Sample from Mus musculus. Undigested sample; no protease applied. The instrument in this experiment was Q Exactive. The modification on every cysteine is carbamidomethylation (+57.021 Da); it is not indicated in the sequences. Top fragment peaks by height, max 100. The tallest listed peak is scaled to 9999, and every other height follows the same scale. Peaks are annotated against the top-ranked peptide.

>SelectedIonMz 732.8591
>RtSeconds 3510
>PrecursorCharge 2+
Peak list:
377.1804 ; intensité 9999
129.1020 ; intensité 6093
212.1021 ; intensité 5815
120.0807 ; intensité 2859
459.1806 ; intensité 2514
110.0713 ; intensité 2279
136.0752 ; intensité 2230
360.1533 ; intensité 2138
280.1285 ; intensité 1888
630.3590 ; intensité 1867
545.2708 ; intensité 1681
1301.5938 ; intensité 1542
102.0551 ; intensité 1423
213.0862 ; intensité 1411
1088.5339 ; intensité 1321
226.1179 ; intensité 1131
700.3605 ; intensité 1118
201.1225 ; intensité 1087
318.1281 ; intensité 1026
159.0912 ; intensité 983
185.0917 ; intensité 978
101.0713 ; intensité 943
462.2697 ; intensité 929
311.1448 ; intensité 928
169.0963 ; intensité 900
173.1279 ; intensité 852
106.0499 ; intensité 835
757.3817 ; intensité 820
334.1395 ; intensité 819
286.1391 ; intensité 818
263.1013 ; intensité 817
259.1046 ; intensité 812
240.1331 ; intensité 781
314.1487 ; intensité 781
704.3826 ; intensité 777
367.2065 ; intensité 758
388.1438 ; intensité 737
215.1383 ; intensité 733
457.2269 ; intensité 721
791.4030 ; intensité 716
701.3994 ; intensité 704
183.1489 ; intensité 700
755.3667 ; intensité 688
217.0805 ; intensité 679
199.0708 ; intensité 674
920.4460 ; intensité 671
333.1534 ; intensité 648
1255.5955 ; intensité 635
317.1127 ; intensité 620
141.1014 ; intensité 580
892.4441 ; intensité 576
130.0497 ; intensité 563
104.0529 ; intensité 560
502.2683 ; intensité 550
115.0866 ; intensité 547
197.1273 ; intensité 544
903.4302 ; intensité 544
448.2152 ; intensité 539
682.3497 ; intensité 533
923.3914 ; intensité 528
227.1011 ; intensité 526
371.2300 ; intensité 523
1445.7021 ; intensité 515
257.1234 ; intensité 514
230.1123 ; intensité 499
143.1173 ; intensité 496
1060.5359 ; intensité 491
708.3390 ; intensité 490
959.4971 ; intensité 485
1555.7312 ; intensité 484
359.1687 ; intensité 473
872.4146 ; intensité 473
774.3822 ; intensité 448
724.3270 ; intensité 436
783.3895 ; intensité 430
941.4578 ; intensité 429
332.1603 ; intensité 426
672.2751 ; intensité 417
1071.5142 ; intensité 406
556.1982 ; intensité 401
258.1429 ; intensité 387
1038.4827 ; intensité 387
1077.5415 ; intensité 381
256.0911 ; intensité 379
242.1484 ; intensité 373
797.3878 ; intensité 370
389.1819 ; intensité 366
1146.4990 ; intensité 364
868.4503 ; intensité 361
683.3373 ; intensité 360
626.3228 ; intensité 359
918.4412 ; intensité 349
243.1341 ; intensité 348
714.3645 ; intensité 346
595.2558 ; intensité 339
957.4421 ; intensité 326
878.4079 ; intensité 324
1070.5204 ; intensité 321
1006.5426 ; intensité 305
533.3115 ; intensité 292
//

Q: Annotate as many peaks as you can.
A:
mz,ion
102.0551,a1+
120.0807,imm(F)
130.0497,b1+
136.0752,imm(Y)
199.0708,b2-H2O+
217.0805,b2+
256.0911,b3-H2O+
259.1046,SGN internal
263.1013,y2-NH3+
280.1285,y2+
332.1603,YPA internal
359.1687,y3-H2O+
360.1533,y3-NH3+
377.1804,y3+
388.1438,b4+
389.1819,GYPA internal
448.2152,y4+
459.1806,b5+
462.2697,KIGY internal
545.2708,y5+
682.3497,b7-H2O+
683.3373,b7-NH3+
700.3605,b7+
708.3390,y6+
757.3817,b8+
892.4441,a9+
920.4460,b9+
1006.5426,y9+
1060.5359,y10-NH3+
1070.5204,b11-H2O+
1071.5142,b11-NH3+
1088.5339,b11+

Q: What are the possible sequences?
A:
1) [Acetyl]-SSGNAKIGYPAPNF, almost certain

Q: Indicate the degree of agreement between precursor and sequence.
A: We calculate m/z 732.8595, so the error is -0.6 ppm.

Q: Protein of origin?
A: Peroxiredoxin-1 (Prdx1, P35700), residues 2 to 15.